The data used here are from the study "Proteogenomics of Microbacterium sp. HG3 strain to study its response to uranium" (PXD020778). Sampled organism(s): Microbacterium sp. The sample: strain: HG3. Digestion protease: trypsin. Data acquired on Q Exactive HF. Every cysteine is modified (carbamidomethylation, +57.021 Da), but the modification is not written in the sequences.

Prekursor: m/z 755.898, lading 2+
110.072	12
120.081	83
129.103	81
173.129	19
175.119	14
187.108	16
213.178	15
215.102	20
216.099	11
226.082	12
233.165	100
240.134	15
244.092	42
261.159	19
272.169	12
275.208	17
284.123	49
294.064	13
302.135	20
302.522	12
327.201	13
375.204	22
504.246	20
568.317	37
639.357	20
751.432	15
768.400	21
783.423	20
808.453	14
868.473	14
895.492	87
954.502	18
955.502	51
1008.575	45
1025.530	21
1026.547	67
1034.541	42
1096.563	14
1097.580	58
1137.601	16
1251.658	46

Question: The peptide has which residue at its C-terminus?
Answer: Residue: arginine (R).

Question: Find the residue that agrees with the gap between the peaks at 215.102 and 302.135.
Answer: Between the peaks lies a gap of 87.033, matching serine (S), for which the residue mass is 87.032.

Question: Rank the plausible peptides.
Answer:
- DVSLAASVEAPAGAPR, 0.99

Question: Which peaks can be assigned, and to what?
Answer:
284.123 b3-H2O
568.317 y6
768.400 y8
1025.530 y11
639.357 y7
302.135 b3
215.102 b2
954.502 y10
187.108 a2
240.134 internal-APA
1096.563 y12
175.119 y1
272.169 y2

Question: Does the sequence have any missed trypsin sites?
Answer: None present.